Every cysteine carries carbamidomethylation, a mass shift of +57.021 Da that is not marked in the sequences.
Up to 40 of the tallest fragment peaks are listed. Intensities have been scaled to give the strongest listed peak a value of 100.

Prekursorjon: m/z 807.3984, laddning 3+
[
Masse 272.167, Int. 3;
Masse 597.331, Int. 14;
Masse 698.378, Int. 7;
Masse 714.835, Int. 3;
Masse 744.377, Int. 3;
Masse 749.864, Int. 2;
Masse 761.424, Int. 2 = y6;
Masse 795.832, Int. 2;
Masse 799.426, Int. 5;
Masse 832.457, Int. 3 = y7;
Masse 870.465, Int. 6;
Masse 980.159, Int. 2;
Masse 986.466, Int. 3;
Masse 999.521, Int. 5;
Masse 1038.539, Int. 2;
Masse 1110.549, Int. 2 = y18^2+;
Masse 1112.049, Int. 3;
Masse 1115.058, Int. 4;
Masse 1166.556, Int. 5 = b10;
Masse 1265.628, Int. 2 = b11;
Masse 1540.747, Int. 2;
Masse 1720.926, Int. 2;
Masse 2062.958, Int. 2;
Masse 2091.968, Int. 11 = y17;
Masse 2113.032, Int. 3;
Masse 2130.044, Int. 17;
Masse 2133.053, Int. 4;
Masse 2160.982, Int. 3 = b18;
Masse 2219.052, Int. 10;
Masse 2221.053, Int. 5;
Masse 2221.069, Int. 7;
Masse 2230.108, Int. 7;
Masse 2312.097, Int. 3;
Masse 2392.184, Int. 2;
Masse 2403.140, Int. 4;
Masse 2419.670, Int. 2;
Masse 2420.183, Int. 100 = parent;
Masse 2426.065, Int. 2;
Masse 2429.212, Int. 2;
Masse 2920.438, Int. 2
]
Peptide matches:
* SIKEEELHAEVCYAECLVLK, probability 0.90
PTMs: only the fixed ones
Molecular formula: C105H170N26O35S2
Precursor error: -1.2 ppm
Matched intensity: 48%
Cleavages seen: 7 of 19
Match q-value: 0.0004
Protein: Tetratricopeptide repeat domain 39D (Ttc39d, Q0VF76)
Species: Mus musculus

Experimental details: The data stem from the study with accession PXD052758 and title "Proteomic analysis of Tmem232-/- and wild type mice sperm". Species sampled: Mus musculus. Sample details: material: sperm from caudal epididymis; time: 8 weeks old; multiplexed genotypes: Tmem232 knockout and wild type. Cleaved with trypsin. Acquisition was done on timsTOF Pro. Processing: isotope clusters collapsed and converted to charge 1; other peaks left as measured.